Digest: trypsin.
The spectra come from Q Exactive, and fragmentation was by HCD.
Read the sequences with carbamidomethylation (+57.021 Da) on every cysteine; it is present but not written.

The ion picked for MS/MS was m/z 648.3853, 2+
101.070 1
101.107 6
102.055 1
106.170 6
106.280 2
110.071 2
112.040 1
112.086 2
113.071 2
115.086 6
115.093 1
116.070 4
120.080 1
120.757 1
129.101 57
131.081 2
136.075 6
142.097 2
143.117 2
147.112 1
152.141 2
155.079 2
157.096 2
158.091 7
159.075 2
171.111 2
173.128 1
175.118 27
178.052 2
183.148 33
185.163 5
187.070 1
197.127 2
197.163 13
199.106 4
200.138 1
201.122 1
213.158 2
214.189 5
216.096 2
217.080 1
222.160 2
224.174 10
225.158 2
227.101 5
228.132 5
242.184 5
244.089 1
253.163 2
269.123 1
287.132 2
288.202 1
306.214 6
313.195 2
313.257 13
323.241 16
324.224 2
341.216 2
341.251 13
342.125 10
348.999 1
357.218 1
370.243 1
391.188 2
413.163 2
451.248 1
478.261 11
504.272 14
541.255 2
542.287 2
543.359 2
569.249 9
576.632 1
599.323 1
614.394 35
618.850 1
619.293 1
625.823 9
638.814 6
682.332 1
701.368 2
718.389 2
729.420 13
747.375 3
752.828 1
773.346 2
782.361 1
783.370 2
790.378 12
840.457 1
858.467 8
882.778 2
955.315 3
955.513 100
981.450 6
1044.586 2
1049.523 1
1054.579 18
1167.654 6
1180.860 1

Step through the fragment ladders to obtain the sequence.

The uncharged mass of the precursor at m/z 648.3853 (2+) is 1294.756 Da.

y series, read from the C-terminus, starting from water plus a proton (19.018):
y1 175.118: +156.100 = R
y(n) 543.359: +368.241 = an unassigned stretch
y(n) 614.394: +71.035 = A
y(n) 729.420: +115.026 = D
y(n) 858.467: +129.047 = E
y(n) 955.513: +97.046 = P
y(n) 1054.579: +99.066 = V
y(n) 1167.654: +113.075 = L/I
From the last y ion to the whole peptide (MH+): 128.11 = K

The b-ion series, read from the N-terminus, with a start of 1.007 (one proton):
b2 242.184: +241.177 = possibly K + L/I (order not shown)
b3 341.251: +99.067 = V

What the steps support is KLVPEDA[368.241 Da]R; they leave the rest open. Read L as L or I.

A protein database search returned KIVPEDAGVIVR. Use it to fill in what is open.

- GVIV: calculated 368.242, observed 368.241
Total: 1294.761 Da calculated, 1294.756 Da from the precursor.

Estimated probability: 99%
Labelled peaks: 101.11 = a1; 102.06 = imm E; 112.09 = imm R-NH3; 129.10 = int. GV-CO; 157.10 = int. GV; 158.09 = y1-NH3; 159.08 = int. DA-CO; 175.12 = y1; 185.16 = int. IV-CO; 187.07 = int. DA; 197.13 = int. VP; 199.11 = int. PE-CO; 213.16 = int. IV; 214.19 = a2; 224.17 = b2-H2O; 225.16 = b2-NH3; 227.10 = int. PE; 228.13 = int. AGV; 242.18 = b2; 244.09 = int. DAG; 313.26 = a3; 323.24 = b3-H2O; 324.22 = b3-NH3; 341.22 = int. AGVI; 341.25 = b3; 342.13 = int. PED; 370.24 = y3-NH3; 413.16 = int. PEDA; 478.26 = y9^2; 543.36 = y5; 569.25 = int. PEDAGV; 614.39 = y6; 729.42 = y7; 840.46 = y8-H2O; 858.47 = y8; 955.51 = y9; 1054.58 = y10; 1167.65 = y11